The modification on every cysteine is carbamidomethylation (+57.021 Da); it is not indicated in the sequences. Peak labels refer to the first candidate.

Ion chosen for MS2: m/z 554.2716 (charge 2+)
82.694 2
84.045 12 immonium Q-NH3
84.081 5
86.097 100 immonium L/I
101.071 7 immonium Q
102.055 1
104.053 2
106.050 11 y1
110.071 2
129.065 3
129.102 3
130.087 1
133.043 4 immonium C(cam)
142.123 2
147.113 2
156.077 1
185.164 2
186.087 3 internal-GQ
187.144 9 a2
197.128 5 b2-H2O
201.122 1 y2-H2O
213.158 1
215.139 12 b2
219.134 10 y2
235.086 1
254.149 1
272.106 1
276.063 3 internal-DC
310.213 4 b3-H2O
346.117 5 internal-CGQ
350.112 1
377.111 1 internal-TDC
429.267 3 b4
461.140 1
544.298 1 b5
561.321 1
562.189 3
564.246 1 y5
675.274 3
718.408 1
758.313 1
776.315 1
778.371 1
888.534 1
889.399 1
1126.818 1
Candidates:
* ITITDCGQLS (98%)
PTMs: only the fixed ones
Elemental formula: C45H78N12O18S
Monoisotopic mass: 1106.5278 Da
Cleavages seen: 5 of 9
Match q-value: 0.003
Residues the ladder does not order: I1-T2, I3-T4, C6-Q8

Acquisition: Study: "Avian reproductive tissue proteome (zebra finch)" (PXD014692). Derived from Taeniopygia guttata. Peptides were produced with trypsin as the protease. The spectra come from Q Exactive, and fragmentation was by HCD.